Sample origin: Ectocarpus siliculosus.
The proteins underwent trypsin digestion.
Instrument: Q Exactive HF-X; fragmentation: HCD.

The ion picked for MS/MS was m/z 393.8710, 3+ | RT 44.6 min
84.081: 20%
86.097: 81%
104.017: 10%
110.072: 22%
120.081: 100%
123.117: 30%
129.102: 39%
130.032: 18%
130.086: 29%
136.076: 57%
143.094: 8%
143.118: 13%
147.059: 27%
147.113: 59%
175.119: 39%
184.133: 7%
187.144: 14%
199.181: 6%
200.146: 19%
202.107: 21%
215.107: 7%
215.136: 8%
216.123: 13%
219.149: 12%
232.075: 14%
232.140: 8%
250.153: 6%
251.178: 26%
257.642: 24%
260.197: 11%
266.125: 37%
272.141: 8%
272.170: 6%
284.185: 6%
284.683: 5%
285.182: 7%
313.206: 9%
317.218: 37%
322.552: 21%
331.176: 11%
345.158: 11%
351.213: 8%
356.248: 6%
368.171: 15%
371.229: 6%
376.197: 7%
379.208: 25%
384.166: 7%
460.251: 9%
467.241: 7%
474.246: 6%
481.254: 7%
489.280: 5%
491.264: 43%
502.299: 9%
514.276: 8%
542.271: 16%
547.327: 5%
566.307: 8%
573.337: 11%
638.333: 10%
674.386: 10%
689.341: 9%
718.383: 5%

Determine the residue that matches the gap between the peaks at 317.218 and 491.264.
A gap of 174.046 fits cysteine (C) with propionamide, residue mass 174.046.

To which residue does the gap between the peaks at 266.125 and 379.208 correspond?
The match is leucine or isoleucine (L/I): gap 113.083, residue mass 113.084.

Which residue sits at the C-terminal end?
The residue is lysine (K).

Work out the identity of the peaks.
120.081  F immonium
86.097  L/I immonium
147.113  y1
136.076  Y immonium
491.264  y4
129.102  y1-H2O
317.218  y3
266.125  b3
130.086  y1-NH3
379.208  b4
110.072  H immonium
84.081  K-NH3 immonium
542.271  b5
232.075  int C[+71.0371]G
345.158  int C[+71.0371]GL
260.197  y2
638.333  y5
689.341  b6
351.213  a4
514.276  a5

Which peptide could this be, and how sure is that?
{"GAHIYFC[+71.0371]GLK": 0.90}